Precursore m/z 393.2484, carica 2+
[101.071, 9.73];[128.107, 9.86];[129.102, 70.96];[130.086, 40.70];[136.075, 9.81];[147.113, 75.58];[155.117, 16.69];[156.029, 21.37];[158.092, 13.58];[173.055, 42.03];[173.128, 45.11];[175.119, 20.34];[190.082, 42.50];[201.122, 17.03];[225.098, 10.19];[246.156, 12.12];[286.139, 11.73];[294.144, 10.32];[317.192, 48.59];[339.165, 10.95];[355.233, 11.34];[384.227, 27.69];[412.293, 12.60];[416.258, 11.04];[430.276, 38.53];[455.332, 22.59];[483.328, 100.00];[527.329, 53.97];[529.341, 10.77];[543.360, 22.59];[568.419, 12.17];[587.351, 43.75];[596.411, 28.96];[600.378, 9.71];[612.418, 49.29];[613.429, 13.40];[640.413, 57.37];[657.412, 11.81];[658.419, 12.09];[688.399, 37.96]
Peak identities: y(2) = 190.082, b(4) = 412.293, b(5) = 483.328, b(6) = 596.411, y(2)-NH3 = 173.055, y(3)-NH3 = 286.139, a(5) = 455.332, a(6) = 568.419, internal-IVAA = 355.233
Top candidate: KIVAAING - probable
Chemical formula: C35H64N10O10; Calculated monoisotopic mass: 784.4807 Da; Mass error: +2.0 ppm; Explained intensity: 25%; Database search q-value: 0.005

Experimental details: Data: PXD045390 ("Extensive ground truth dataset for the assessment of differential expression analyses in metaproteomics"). Digestion protease: trypsin. For these measurements the instrument was Orbitrap Exploris 480 and fragmentation was done by HCD.